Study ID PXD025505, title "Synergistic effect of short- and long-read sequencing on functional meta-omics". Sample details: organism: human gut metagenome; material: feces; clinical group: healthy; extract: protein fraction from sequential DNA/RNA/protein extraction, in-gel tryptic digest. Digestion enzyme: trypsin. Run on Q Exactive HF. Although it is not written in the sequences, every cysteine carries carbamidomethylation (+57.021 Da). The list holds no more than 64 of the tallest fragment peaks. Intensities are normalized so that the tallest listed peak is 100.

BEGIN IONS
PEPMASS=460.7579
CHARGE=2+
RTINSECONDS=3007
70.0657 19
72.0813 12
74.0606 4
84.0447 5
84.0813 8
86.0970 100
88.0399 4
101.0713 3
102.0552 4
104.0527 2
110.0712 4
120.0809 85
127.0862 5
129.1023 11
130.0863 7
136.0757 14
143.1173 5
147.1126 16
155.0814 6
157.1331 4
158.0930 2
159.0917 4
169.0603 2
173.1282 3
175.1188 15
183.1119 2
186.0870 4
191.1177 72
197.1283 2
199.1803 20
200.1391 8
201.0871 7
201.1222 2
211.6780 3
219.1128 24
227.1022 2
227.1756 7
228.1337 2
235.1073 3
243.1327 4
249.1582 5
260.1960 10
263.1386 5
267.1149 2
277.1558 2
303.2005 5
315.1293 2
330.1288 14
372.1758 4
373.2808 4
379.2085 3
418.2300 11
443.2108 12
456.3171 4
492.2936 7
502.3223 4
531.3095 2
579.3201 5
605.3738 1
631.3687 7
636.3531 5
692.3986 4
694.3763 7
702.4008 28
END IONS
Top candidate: AFAEELIK
Reliability: 99%
Calculated mass: 919.5015 Da; Precursor mass error: -0.3 ppm; Explained intensity: 69%; Bond coverage: 6 of 7; Neutral mass: 919.501 Da; Residues whose order the peaks leave open: A1-F2
Annotation: E-H2O immonium at 84.0447 | K-NH3 immonium at 84.0813 | L/I immonium at 86.0970 | E immonium at 102.0552 | F immonium at 120.0809 | y1-H2O at 129.1023 | y1-NH3 at 130.0863 | y1 at 147.1126 | a2 at 191.1177 | internal LI-CO at 199.1803 | internal AE at 201.0871 | b2 at 219.1128 | internal LI at 227.1756 | internal EL at 243.1327 | y2 at 260.1960 | internal AEE at 330.1288 | internal EEL at 372.1758 | y3 at 373.2808 | internal AEEL at 443.2108 | y4 at 502.3223 | y5 at 631.3687 | y6 at 702.4008